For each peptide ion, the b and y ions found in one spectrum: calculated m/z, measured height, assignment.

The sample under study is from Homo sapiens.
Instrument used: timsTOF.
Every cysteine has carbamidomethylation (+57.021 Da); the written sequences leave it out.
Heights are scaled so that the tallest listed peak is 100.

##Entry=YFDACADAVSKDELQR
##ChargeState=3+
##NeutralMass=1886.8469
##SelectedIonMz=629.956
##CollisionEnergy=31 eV
Ion m/z      I (%)        annotation
1231.63      33           y_11
1160.59      47           y_10
1045.56      59           y_9
875.46       49           y_7
862.90       72           y_15++
789.36       55           y_14++
788.43       37           y_6
731.85       75           y_13++
696.33       85           y_12++
545.30       100          y_4
523.29       97           y_9++
426.17       58           b_3
311.14       75           b_2
$$$$

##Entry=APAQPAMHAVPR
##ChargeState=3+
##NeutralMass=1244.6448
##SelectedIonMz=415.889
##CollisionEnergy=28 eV
Ion m/z      I (%)        annotation
878.47       71           y_8
781.41       64           y_7
710.38       70           y_6
579.34       51           y_5
465.25       64           b_5
442.28       32           y_4
439.74       100          y_8++
438.21       94           b_9++
371.24       55           y_3
355.69       90           y_6++
272.17       98           y_2
$$$$

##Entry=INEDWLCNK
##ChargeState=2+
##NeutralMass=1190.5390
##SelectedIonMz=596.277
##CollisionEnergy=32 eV
Ion m/z      I (%)        annotation
1078.46      23           y_8
964.42       100          y_7
835.38       57           y_6
771.37       30           b_6
720.35       78           y_5
658.28       34           b_5
534.27       71           y_4
472.20       27           b_4
421.19       57           y_3
357.18       21           b_3
261.16       25           y_2
$$$$

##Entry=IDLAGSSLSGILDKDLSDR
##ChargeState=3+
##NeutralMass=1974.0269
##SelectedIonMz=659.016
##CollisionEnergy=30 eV
Ion m/z      I (%)        annotation
1218.63      14           y_11
1131.60      23           y_10
1074.58      22           y_9
961.49       20           y_8
931.48       27           y_18++
873.97       72           y_17++
848.41       55           y_7
817.42       71           y_16++
781.90       100          y_15++
753.39       37           y_14++
733.38       24           y_6
709.88       10           y_13++
666.36       27           y_12++
609.82       28           y_11++
490.26       17           y_4
413.24       16           b_4
342.20       14           b_3
$$$$

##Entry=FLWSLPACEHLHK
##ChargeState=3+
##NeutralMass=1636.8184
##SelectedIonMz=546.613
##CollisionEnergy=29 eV
Ion m/z      I (%)        annotation
991.48       54           y_8
894.43       20           y_7
823.39       28           y_6
689.34       51           y_11++
621.29       37           b_10++
596.30       100          y_10++
552.78       61           y_9++
496.24       83           y_8++
447.24       41           b_3
397.26       53           y_3
284.17       46           y_2
$$$$

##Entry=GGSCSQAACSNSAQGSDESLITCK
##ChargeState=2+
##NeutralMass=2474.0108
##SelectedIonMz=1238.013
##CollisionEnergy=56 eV
Ion m/z      I (%)        annotation
1237.57      26           y_11
966.34       18           b_10
879.31       37           b_9
721.39       39           y_6
719.28       33           b_8
648.24       22           b_7
634.36       24           y_5
577.20       48           b_6
521.28       100          y_4
408.19       37           y_3
362.11       45           b_4
$$$$

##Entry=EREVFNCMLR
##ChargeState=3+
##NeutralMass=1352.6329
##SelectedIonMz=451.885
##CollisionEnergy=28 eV
Ion m/z      I (%)        annotation
775.37       37           b_6
693.32       100          y_5
661.33       42           b_5
579.27       43           y_4
514.26       47           b_4
419.24       58           y_3
415.19       24           b_3
288.20       41           y_2
286.15       27           b_2
$$$$

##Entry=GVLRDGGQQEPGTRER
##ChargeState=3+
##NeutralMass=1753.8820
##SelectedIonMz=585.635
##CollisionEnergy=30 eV
Ion m/z      I (%)        annotation
972.49       17           y_8
799.90       44           y_14++
790.89       25           b_15++
743.36       100          y_13++
665.31       24           y_12++
579.29       42           y_10++
486.75       33           y_8++
270.18       16           b_3
$$$$

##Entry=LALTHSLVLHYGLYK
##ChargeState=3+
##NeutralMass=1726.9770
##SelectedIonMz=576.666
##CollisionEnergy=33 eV
Ion m/z      I (%)        annotation
1329.73      36           y_11
1192.67      20           y_10
1105.64      40           y_9
992.56       35           y_8
948.59       52           b_9
893.49       28           y_7
835.50       54           b_8
807.95       100          y_14++
780.40       53           y_6
772.44       24           y_13++
736.44       53           b_7
715.89       76           y_12++
709.91       69           b_13++
665.37       70           y_11++
653.37       36           b_12++
643.34       80           y_5
624.86       41           b_11++
623.35       51           b_6
596.84       64           y_10++
553.32       30           y_9++
543.33       54           b_10++
480.28       51           y_4
447.25       58           y_7++
423.26       63           y_3
399.26       59           b_4
390.71       76           y_6++
310.18       38           y_2
$$$$

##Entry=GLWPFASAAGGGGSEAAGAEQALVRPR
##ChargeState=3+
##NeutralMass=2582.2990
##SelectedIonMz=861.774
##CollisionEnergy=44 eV
Ion m/z      I (%)        annotation
1114.06      100          y_24++
1065.54      33           y_23++
992.00       52           y_22++
956.49       56           y_21++
912.97       19           y_20++
877.45       58           y_19++
841.93       54           y_18++
756.40       61           y_15++
711.46       17           y_6
684.37       43           y_13++
640.43       40           y_5
584.33       56           y_11++
454.24       44           b_4
420.26       79           y_7++
$$$$

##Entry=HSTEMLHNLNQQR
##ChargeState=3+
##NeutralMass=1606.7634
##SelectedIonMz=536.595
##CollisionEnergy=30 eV
Ion m/z      I (%)        annotation
1022.55      32           y_8
909.46       76           y_7
836.37       21           b_7
772.41       47           y_6
735.86       41           y_12++
699.31       20           b_6
692.34       49           y_11++
658.36       27           y_5
653.30       38           b_11++
641.82       28           y_10++
586.23       89           b_5
577.30       30           y_9++
545.28       62           y_4
532.25       17           b_9++
511.78       25           y_8++
475.71       100          b_8++
455.24       44           y_7++
455.19       32           b_4
431.24       13           y_3
418.69       39           b_7++
$$$$

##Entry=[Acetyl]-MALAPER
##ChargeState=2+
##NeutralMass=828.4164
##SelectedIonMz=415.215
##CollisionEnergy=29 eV
Ion m/z      I (%)        annotation
656.37       7            y_6
655.31       21           b_6
585.34       100          y_5
526.27       28           b_5
472.25       27           y_4
304.16       21           y_2
$$$$

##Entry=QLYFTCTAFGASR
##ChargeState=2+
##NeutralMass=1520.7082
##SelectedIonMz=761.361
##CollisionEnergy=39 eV
Ion m/z      I (%)        annotation
1280.57      21           y_11
1117.51      56           y_10
970.44       84           y_9
869.39       83           y_8
709.36       74           y_7
653.33       73           b_5
608.32       83           y_6
552.28       56           b_4
537.28       57           y_5
405.21       84           b_3
390.21       69           y_4
333.19       100          y_3
242.15       57           b_2
$$$$